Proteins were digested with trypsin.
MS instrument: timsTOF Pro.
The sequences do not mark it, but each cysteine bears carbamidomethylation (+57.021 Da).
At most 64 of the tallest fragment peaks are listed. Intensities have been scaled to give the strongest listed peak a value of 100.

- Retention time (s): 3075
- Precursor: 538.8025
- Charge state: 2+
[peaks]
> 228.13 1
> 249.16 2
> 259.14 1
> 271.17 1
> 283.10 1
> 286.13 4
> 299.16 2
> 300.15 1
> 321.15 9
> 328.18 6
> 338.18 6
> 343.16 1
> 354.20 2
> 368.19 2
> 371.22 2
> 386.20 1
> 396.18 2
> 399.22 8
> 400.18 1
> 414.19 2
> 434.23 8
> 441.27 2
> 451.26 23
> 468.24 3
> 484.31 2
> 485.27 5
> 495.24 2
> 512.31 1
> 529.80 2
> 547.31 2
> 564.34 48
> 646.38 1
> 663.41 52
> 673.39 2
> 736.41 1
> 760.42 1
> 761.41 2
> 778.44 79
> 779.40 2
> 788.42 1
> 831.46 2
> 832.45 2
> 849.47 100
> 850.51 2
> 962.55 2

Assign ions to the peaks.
[(228.13, "b3"), (286.13, "int. ADV"), (299.16, "b4"), (300.15, "int. IAD"), (321.15, "y2-17"), (328.18, "int. DVL"), (338.18, "y2"), (386.20, "a5"), (396.18, "b5-18"), (399.22, "int. IADV"), (414.19, "b5"), (434.23, "y3-17"), (441.27, "int. DVLL"), (451.26, "y3"), (495.24, "b6-18"), (529.80, "p-18(2+)"), (547.31, "y4-17"), (564.34, "y4"), (646.38, "y5-17"), (663.41, "y5"), (760.42, "y6-18"), (761.41, "y6-17"), (778.44, "y6"), (831.46, "y7-18"), (832.45, "y7-17"), (849.47, "y7"), (962.55, "y8")]

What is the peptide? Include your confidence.
GGIADVLLYR - 99%

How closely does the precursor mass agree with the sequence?
m/z (calc) = 538.8086; error = -11.3 ppm.

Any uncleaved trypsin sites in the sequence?
No site was missed.

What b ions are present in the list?
b3, b4 and b5.